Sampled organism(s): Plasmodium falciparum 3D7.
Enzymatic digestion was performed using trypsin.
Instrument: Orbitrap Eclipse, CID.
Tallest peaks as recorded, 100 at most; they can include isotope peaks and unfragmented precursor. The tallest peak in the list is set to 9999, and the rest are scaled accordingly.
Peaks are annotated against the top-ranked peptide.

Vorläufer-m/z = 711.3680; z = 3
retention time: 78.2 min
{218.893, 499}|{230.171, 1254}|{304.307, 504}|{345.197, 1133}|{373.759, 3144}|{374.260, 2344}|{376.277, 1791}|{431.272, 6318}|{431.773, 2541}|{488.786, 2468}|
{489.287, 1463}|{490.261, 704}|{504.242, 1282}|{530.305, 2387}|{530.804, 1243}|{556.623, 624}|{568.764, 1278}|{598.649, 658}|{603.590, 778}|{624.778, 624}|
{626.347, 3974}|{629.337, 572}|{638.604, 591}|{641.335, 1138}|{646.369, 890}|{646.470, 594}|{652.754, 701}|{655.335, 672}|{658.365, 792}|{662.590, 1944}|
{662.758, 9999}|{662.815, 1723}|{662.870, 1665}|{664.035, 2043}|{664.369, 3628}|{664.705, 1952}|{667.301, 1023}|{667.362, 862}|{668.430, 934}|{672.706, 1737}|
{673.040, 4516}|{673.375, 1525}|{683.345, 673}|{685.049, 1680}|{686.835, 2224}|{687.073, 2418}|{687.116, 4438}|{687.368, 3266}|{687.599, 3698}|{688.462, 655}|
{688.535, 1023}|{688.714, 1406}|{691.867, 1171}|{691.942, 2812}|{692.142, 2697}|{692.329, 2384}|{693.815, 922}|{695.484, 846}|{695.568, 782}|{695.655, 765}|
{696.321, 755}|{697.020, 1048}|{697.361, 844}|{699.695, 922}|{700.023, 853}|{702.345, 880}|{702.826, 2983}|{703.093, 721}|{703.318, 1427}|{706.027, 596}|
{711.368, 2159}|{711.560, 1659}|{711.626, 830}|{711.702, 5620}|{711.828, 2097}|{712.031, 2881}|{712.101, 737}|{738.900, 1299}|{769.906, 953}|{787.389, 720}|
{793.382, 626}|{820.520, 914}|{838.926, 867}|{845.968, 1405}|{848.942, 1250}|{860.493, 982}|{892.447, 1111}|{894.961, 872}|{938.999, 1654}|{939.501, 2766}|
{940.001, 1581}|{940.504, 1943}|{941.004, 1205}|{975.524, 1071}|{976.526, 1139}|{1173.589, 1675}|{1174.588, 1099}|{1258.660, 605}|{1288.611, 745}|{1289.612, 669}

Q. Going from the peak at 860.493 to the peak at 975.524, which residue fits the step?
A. Gap: 115.031 | Match: aspartate (D) | Residue mass: 115.027

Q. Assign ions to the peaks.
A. 376.277 y1 | 373.759 y4^2+ | 431.272 y5^2+ | 488.786 y6^2+ | 787.389 y11^2+ | 345.197 b1 | 860.493 b6 | 975.524 b7 | 530.305 y7-H3PO4^2+ | 1173.589 b9-H3PO4 | 1288.611 b10-H3PO4 | 711.368 parent^3+ | 230.171 cleaved tag | 374.260 y4^2+ isotope | 431.773 y5^2+ isotope | 489.287 y6^2+ isotope | 530.804 y7-H3PO4^2+ isotope | 976.526 b7 isotope | 1174.588 b9-H3PO4 isotope | 1289.612 b10-H3PO4 isotope

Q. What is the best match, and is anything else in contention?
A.
- [TMT6plex]-DTITSLDT[Phospho]DDTLRK[TMT6plex], probability 95%

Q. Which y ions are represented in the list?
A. y1, y4, y5, y6 and y11.

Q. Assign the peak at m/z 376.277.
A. You are looking at y1 at m/z 376.277, which corresponds to the last residue (K), charge 1+.